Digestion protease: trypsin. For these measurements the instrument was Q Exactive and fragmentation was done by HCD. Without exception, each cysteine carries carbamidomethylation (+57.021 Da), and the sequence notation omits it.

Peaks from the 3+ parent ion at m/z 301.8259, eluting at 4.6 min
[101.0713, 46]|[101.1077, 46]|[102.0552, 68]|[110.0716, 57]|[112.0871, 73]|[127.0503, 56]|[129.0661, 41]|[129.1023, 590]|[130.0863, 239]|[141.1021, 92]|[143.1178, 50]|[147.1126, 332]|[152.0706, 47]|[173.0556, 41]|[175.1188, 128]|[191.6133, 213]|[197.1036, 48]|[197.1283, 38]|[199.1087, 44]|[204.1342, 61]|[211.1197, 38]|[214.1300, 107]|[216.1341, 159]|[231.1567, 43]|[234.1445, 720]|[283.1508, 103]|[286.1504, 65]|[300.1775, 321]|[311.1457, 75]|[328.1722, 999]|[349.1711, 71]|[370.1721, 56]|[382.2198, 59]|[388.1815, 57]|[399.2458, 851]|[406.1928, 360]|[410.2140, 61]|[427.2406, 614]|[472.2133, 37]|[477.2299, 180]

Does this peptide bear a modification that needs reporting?
No modifications to list.

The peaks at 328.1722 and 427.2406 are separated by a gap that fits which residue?
That is a gap of 99.0684, so it matches valine (V) (residue mass 99.0684).

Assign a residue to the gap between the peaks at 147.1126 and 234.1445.
Gap: 87.0319 | Match: serine (S) | Residue mass: 87.0320

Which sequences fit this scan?
RGNVAGDSK
Conf.: very high, 99%

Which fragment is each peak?
101.0713 is AG-CO internal; 101.1077 is imm(K); 112.0871 is imm(R-NH3); 129.0661 is AG internal; 129.1023 is y1-H2O+; 130.0863 is y1-NH3+; 147.1126 is y1+; 173.0556 is GD internal; 197.1036 is b2-NH3+; 214.1300 is b2+; 216.1341 is y2-H2O+; 234.1445 is y2+; 300.1775 is a3+; 311.1457 is b3-NH3+; 328.1722 is b3+; 349.1711 is y3+; 388.1815 is y4-H2O+; 399.2458 is a4+; 406.1928 is y4+; 410.2140 is b4-NH3+; 427.2406 is b4+; 477.2299 is y5+

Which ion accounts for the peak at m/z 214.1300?
Identity of m/z 214.1300: b2+ - the first 2 residues (RG), charge 1+.

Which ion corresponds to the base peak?
The peak at m/z 328.1722 is assigned to b3+, which represents the first 3 residues (RGN), charge 1+.